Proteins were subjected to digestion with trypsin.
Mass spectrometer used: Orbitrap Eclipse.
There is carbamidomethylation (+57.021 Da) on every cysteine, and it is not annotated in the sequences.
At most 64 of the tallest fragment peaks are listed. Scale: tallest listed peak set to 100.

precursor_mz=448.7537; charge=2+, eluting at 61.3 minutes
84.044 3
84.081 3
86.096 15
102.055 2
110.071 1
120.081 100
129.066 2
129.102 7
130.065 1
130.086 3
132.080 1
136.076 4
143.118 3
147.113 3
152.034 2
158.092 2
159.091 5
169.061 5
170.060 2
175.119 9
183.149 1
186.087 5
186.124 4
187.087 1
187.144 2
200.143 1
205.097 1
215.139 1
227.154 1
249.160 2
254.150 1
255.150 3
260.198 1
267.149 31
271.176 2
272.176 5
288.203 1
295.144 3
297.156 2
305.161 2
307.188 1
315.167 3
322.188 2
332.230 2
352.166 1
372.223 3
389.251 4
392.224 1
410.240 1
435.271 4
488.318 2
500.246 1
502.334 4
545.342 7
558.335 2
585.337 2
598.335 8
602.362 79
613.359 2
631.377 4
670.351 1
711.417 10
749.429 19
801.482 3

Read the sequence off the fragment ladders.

The precursor ion (m/z 448.7537, charge 2+) has a neutral mass of 895.493 Da.

y series, reading in from the C-terminus, initial value water plus a proton (19.018):
y1 175.119: +156.101 = R
y2 288.203: +113.084 = L/I
y3 389.251: +101.048 = T
y4 488.318: +99.067 = V
y5 545.342: +57.024 = G
y6 602.362: +57.020 = G
y7 749.429: +147.067 = F
From the final y ion to the whole peptide (MH+): 147.07 = F

Series: b; read from: N-terminus; start: a proton (1.007):
b2 295.144: +294.137 = possibly F + F
b3 352.166: +57.022 = G

Matched to FFGGVTIR, 895.492 Da calc. Caveat: nothing in these steps tells L from I.

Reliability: very high, 99%
Peak annotations:
mz,ion
86.10,immonium L/I
120.08,immonium F
158.09,y1-NH3
175.12,y1
187.14,int. TI-CO
205.10,int. FG
215.14,int. TI
267.15,a2
271.18,y2-NH3
288.20,y2
295.14,b2
315.17,int. GGVT
352.17,b3
372.22,y3-NH3
389.25,y3
488.32,y4
545.34,y5
585.34,y6-NH3
602.36,y6
749.43,y7